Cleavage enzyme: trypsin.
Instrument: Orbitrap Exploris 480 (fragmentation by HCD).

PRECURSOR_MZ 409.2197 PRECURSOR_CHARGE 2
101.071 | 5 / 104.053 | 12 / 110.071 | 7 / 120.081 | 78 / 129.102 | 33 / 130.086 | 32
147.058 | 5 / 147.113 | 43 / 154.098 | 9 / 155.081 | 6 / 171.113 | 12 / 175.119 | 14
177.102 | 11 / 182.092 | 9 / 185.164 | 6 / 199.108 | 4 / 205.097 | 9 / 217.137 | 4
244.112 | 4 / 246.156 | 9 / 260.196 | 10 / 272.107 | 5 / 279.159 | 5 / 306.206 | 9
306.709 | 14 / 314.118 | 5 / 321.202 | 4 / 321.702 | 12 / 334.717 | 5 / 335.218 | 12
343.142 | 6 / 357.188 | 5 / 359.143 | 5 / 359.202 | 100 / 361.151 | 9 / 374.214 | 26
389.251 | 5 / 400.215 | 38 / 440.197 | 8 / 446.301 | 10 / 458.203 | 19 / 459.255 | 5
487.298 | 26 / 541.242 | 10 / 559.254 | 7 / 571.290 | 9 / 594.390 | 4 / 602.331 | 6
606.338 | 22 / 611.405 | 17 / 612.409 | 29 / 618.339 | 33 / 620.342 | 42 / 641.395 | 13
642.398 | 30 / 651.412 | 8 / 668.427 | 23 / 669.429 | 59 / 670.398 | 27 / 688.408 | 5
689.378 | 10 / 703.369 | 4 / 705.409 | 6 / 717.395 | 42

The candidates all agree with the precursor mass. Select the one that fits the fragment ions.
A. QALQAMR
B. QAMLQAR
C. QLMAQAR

QAMLQAR (B). Matched b and y ions: 3 for A, 6 for B and 4 for C.

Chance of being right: 0.99
Explained peaks: a1+ 101.071 | immonium M 104.053 | y1+ 175.119 | b2-H2O+ 182.092 | y2+ 246.156 | b3-NH3+ 314.118 | y3-NH3+ 357.188 | y3+ 374.214 | p-H2O++ 400.215 | y4+ 487.298 | y5+ 618.339 | y6+ 689.378